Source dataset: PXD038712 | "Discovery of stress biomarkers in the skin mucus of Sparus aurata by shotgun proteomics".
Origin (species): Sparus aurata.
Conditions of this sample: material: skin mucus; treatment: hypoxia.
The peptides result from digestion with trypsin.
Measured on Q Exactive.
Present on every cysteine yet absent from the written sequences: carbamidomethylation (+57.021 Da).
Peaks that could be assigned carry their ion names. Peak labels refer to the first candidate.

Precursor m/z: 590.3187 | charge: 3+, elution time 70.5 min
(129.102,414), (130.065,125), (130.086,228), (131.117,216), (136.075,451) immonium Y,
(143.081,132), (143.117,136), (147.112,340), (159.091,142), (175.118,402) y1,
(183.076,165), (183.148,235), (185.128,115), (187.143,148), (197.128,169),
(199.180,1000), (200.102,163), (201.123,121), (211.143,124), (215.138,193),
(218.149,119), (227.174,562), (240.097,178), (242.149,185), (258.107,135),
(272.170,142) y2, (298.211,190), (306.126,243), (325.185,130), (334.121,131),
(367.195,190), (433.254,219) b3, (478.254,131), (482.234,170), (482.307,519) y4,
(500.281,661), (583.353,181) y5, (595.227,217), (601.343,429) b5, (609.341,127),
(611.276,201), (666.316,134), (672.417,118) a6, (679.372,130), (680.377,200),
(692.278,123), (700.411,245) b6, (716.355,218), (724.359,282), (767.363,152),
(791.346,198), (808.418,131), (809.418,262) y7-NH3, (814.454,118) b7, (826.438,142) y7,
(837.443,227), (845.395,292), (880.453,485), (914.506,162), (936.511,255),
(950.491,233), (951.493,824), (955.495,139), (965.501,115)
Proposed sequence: RLYPAVNENETPLPR
Assignment confidence: secure, 99%
Modified residues: none | Precursor mass error: +4.2 ppm | Explained intensity: 21% | Cleavages seen: 9 of 14 | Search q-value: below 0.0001 | Protein: RAN binding protein 9 (RANBP9, A0A671X349) | Location: 121-135 | Order not fixed by the main ion series: R1-Y3, P4-A5, N9-E10, P12-L13